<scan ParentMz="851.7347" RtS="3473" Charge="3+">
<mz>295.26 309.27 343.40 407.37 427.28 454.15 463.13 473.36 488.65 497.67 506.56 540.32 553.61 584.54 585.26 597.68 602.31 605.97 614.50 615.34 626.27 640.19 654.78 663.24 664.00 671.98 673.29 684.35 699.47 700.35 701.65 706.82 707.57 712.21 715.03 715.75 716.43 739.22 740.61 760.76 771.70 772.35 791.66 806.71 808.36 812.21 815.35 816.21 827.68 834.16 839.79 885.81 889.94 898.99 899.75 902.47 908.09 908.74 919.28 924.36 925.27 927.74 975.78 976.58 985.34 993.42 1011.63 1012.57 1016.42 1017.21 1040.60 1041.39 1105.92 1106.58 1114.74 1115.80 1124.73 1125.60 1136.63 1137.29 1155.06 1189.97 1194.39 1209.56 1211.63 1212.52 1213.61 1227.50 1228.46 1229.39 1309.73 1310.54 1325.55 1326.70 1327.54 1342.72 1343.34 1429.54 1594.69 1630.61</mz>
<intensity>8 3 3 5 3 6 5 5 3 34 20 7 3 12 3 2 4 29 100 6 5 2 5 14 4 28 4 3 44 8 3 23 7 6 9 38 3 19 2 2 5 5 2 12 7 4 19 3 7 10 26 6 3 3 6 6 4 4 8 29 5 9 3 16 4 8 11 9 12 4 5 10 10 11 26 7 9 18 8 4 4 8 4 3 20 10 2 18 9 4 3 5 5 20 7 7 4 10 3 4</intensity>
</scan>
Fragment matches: 343.40 b1, 602.31 y4, 614.50 y9^2+, 671.98 y10^2+, 699.47 b4, 700.35 b4 isotope, 715.75 y11^2+, 739.22 y5, 815.35 y13^2+, 898.99 b14-H2O^2+, 902.47 y6, 908.09 b14^2+, 927.74 y15^2+, 976.58 b15^2+, 1011.63 b7, 1012.57 b7 isotope, 1016.42 y7, 1041.39 b16^2+ or y17-NH3^2+, 1114.74 b17^2+, 1124.73 b8, 1189.97 b18^2+, 1211.63 b9, 1212.52 b9 isotope, 1227.50 y9, 1228.46 y9 isotope, 1309.73 b10-NH3, 1326.70 b10, 1327.54 b10 isotope, 1429.54 y11
Shortlist:
1. [TMT6plex]-ILENPQSLSDPNNYHEFC[Trioxidation]R: probable
Molecular formula: C106[13C]4H166N29[15N]O38S; Monoisotopic mass: 2552.1805 Da; Mass error: +0.7 ppm; Measured neutral mass: 2552.182 Da

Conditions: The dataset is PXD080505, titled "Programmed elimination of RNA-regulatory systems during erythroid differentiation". The study's record names Homo sapiens and Mus musculus. Conditions of this sample: material: sorted blood reticulocytes; method: TMT multiplexed, SPS-MS3 with FAIMS; fraction: BPRP fraction 12. The enzyme used for digestion was trypsin. Tandem mass spectra were obtained by CID. Low-resolution MS/MS; allow 0.5 m/z on fragment masses.